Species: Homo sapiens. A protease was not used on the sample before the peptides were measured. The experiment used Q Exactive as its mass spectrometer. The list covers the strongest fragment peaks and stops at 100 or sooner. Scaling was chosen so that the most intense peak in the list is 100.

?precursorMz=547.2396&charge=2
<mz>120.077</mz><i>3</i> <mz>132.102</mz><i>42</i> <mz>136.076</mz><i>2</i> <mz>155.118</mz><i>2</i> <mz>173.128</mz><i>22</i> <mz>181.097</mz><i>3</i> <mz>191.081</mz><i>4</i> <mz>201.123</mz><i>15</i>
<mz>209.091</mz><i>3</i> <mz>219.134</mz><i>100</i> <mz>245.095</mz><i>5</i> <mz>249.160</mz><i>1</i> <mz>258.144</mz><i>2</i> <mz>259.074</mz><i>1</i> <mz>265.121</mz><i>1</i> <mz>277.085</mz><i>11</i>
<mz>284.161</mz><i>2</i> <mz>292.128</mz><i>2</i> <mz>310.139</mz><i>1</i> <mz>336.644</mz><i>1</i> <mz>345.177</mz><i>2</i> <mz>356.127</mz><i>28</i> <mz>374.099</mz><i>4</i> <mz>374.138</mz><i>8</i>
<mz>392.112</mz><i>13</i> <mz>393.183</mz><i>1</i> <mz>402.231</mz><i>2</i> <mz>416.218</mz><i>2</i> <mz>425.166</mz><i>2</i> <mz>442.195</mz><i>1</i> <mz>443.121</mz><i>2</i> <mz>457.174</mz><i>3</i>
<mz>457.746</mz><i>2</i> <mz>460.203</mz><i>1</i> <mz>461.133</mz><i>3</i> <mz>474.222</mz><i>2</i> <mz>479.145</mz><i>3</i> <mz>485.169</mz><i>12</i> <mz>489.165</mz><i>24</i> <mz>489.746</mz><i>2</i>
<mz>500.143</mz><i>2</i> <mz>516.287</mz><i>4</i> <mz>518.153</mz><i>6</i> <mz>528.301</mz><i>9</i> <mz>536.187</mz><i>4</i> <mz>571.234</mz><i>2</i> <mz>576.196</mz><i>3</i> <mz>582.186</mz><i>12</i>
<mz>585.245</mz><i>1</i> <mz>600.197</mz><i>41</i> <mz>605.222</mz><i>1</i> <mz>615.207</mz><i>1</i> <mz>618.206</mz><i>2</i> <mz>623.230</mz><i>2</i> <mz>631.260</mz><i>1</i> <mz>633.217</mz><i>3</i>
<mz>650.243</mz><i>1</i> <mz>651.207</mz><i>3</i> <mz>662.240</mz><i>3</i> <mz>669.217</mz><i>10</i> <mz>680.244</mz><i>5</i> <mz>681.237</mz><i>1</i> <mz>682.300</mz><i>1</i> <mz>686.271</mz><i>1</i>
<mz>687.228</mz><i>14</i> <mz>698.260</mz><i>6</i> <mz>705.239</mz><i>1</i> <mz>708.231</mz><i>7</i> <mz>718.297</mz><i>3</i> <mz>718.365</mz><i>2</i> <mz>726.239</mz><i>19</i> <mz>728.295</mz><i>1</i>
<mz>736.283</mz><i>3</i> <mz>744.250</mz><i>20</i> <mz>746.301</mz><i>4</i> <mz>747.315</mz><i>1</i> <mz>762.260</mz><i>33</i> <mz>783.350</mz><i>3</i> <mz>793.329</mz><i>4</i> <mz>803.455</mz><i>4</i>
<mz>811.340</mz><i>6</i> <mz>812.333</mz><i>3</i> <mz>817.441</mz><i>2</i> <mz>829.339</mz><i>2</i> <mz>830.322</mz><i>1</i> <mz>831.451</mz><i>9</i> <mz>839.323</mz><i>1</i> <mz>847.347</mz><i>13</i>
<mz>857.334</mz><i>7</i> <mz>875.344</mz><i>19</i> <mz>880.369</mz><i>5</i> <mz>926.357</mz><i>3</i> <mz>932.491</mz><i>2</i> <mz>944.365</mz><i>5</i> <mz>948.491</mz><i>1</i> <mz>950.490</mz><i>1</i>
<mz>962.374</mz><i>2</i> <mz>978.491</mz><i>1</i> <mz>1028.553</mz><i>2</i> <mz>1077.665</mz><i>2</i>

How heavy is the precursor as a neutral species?
Take the m/z, subtract 1.00728, multiply what remains by 2, and you get 1092.465 Da.

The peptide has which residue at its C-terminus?
Leucine or isoleucine, i.e. L/I.

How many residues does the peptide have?
The peptide is 10 residues long.

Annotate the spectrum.
132.102 [y1]; 201.123 [y2-18]; 209.091 [b2-18]; 219.134 [y2]; 245.095 [PM(ox) internal]; 258.144 [SGI internal]; 259.074 [M(ox)E-18 internal]; 277.085 [M(ox)E internal]; 310.139 [b3-64]; 345.177 [SGIS internal]; 356.127 [b3-18]; 374.099 [M(ox)ED-18 internal]; 374.138 [b3]; 392.112 [M(ox)ED internal]; 479.145 [M(ox)EDS internal]; 485.169 [b4-18]; 489.165 [PM(ox)ED internal]; 576.196 [PM(ox)EDS internal]; 600.197 [b5-18]; 618.206 [b5]; 633.217 [PM(ox)EDSG internal]; 687.228 [b6-18]; 698.260 [b7-64]; 705.239 [b6]; 744.250 [b7-18]; 762.260 [b7]; 847.347 [a8]; 857.334 [b8-18]; 875.344 [b8]; 944.365 [b9-18]; 962.374 [b9]

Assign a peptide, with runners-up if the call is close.
1) EPM(ox)EDSGISL (prob. 99%)

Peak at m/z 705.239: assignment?
What appears at m/z 705.239 is b6, namely the first 6 residues (EPMEDS), charge 1+.